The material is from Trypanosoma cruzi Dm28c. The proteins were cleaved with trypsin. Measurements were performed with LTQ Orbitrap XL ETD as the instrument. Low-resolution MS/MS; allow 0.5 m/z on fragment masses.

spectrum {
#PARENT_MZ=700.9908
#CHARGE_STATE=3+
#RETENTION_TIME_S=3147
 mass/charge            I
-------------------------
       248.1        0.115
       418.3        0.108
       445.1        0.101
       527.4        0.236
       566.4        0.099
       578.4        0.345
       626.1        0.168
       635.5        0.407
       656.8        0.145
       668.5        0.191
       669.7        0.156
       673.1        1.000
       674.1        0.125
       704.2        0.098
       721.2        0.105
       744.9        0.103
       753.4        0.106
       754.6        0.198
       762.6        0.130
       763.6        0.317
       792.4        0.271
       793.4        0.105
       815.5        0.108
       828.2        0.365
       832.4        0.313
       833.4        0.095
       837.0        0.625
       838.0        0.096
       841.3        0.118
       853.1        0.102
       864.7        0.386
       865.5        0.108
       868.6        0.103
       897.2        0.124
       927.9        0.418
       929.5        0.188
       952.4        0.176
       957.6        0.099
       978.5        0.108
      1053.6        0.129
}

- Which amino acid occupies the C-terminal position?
  Lysine (K)

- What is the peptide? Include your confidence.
  IDSIFQQSETC(+57.02)DVC(+57.02)AVTK
Certainty: 0.99

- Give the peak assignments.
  {"y2": 248.1, "y4": 418.3, "y9^2": 527.4, "b10-H2O^2": 566.4, "y5": 578.4, "y11^2": 635.5, "b13-H2O^2": 753.4, "b13^2": 762.6, "y13^2": 763.6, "y7": 792.4, "y7 isotope": 793.4, "b7-NH3": 815.5, "b7": 832.4, "b7 isotope": 833.4, "y14^2": 837.0, "y8": 952.4, "y9": 1053.6}

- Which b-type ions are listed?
  b7 and b13.

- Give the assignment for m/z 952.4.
  Peak at m/z 952.4, assigned y8: the last 8 residues (CDVCAVTK), charge 1+.

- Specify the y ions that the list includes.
  y2, y4, y5, y7, y8, y9, y11, y13 and y14.

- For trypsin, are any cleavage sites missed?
  No missed cleavages.